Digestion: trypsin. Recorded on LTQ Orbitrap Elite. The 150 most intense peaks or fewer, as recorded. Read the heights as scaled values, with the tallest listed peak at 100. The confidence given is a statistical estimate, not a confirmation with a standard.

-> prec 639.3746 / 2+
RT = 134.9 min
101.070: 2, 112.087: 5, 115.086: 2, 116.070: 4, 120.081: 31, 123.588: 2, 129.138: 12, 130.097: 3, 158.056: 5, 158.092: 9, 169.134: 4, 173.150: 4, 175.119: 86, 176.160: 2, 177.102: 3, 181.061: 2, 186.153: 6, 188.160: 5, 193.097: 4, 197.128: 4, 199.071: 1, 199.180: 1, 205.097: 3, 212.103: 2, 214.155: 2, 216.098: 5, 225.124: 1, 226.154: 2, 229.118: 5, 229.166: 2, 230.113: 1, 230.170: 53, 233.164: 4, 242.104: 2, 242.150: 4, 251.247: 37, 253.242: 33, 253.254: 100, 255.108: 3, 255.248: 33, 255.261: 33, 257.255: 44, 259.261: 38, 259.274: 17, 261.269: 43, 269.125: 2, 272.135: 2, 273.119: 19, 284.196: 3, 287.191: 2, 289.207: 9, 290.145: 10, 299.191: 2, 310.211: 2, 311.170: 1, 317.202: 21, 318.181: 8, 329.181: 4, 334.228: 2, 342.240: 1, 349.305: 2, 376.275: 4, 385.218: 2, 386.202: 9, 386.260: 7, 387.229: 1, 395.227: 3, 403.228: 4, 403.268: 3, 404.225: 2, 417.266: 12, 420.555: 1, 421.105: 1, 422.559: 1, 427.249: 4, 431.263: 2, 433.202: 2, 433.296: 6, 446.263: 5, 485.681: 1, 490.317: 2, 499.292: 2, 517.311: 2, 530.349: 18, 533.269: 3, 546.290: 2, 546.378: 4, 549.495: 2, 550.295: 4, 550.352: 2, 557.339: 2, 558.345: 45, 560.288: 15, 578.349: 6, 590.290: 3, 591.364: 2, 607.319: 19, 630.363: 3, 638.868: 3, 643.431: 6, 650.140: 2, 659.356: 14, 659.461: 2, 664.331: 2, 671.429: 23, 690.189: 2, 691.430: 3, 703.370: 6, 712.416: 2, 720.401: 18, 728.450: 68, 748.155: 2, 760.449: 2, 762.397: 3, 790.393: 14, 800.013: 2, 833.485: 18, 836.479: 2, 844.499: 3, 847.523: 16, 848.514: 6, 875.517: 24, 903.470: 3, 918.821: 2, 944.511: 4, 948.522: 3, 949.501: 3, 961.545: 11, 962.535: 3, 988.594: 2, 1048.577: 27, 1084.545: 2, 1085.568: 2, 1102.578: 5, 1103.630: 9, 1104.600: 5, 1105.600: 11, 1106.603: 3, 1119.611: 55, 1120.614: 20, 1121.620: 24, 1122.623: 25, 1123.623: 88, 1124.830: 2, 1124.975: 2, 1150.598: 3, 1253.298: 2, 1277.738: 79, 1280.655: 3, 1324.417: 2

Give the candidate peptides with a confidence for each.
1. [+229.1629]-SQLLGFIDR 99%

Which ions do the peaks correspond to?
175.119 y1; 290.145 y2; 403.228 y3; 550.295 y4; 607.319 y5; 720.401 y6; 833.485 y7; 961.545 y8; 317.202 b1; 558.345 b3; 671.429 b4; 728.450 b5; 875.517 b6; 988.594 b7; 1103.630 b8; 158.092 y1-NH3; 272.135 y2-H2O; 273.119 y2-NH3; 385.218 y3-H2O; 386.202 y3-NH3; 533.269 y4-NH3; 590.290 y5-NH3; 703.370 y6-NH3; 944.511 y8-NH3; 427.249 b2-H2O; 289.207 a1; 417.266 a2; 530.349 a3; 643.431 a4; 847.523 a6; 630.363 precursor-H2O^2; 1277.738 precursor; 284.196 int. LLG; 318.181 int. LGF; 431.263 int. LLGF; 101.070 imm. Q; 112.087 imm. R-NH3; 120.081 imm. F; 230.170 cleaved tag; 129.138 reporter

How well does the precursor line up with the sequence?
m/z (calc) = 639.3744; error = +0.3 ppm.

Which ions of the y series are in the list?
y1, y2, y3, y4, y5, y6, y7 and y8.

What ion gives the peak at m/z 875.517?
m/z: 875.517 | Ion: b6 | Description: the first 6 residues (SQLLGF), charge 1+